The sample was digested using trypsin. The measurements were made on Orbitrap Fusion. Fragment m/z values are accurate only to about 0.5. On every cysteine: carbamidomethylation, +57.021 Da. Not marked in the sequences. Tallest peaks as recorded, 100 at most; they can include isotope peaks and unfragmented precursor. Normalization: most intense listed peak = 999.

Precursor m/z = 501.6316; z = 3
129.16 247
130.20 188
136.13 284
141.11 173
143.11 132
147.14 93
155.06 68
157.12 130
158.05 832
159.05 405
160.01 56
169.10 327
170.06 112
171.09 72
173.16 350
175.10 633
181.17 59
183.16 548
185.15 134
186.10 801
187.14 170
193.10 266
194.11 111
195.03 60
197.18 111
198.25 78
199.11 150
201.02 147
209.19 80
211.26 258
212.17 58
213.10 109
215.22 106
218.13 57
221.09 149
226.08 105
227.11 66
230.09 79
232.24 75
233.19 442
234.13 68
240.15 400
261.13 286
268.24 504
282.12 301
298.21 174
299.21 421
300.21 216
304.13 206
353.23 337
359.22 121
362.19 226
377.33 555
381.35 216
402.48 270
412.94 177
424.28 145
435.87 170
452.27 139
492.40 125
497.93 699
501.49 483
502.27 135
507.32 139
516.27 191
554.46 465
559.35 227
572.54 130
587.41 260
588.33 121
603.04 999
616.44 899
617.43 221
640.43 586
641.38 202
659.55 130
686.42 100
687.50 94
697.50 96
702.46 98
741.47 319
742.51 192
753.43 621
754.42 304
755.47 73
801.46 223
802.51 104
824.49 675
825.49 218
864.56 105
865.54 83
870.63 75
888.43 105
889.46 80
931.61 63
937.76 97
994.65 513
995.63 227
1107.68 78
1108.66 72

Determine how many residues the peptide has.
It has 15 residues.

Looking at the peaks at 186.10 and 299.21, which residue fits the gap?
The gap amounts to 113.11; the matching residue is leucine or isoleucine (L/I) at residue mass 113.08.

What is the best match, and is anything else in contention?
NALPLGLAHGATLVR
Confidence: confident, 99%

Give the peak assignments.
y12 2+ 603.04; y6 616.44; a2 158.05; b2 186.10; y10 2+ 497.93; y8 824.49; y1 175.10; y7 753.43; y7 2+ 377.33; y10 994.65; y11 2+ 554.46; b3 299.21; b2-NH3 169.10; y7 M+1 754.42; b3-NH3 282.12; y10 M+1 995.63; y5 559.35; y6 M+1 617.43; y8 M+1 825.49; y8 2+ 412.94; y1-H2O 157.12; y13 2+ 659.55; y11 1107.68

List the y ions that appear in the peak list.
y1, y5, y6, y7, y8, y10, y11, y12 and y13.

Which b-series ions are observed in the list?
b2 and b3.

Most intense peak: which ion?
The peak at m/z 603.04 is assigned to y12 2+, which represents the last 12 residues (PLGLAHGATLVR), charge 2+.

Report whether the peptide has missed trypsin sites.
No.